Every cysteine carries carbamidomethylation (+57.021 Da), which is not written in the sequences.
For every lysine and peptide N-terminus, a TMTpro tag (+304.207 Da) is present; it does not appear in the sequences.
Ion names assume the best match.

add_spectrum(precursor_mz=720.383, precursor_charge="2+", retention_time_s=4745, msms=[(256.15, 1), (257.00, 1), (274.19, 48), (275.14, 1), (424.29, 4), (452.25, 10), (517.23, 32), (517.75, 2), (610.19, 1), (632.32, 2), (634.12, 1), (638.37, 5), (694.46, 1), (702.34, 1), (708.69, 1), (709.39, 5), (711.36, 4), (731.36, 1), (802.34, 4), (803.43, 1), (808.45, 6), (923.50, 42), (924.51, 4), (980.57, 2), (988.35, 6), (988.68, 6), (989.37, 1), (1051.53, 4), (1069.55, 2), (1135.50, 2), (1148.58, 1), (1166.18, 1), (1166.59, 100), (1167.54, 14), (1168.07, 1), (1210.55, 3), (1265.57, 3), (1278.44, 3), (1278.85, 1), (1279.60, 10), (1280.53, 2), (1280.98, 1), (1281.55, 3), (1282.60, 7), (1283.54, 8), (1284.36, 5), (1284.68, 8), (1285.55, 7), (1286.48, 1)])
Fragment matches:
b8: 1166.59
y2: 274.19
b5: 923.50
y5: 517.23
b8 isotope: 1167.54
b1: 452.25
b4: 808.45
y9: 988.35
b3: 709.39
b2: 638.37
b5 isotope: 924.51
b7: 1051.53
parent-H2O 2+: 711.36
a1: 424.29
y8: 802.34
b9: 1265.57
b8-H2O: 1148.58
y8 isotope: 803.43
Best match: FWAVDGADVR, secure, 99%
Molecular formula: C60[13C]7H99N15[15N]2O18
Calculated mass: 1438.7530 Da
Intensity explained: 77%
Cleavages seen: 8 of 9
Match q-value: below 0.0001
Protein match: Lipoprotein (KY5_0159c, A0A291Q0Z9)
Location: 243-252
Measured neutral mass: 1438.751 Da
Order not shown by the fragments: G6-A7

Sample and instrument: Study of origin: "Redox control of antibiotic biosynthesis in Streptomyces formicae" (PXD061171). Species of origin: Streptomyces formicae. Recorded for this sample: material: whole-cell biomass; medium: SFM agar; time: 5 days growth. Peptides were produced with trypsin as the protease. MS/MS on Orbitrap Eclipse, fragmentation by CID. Fragment m/z values are accurate only to about 0.5.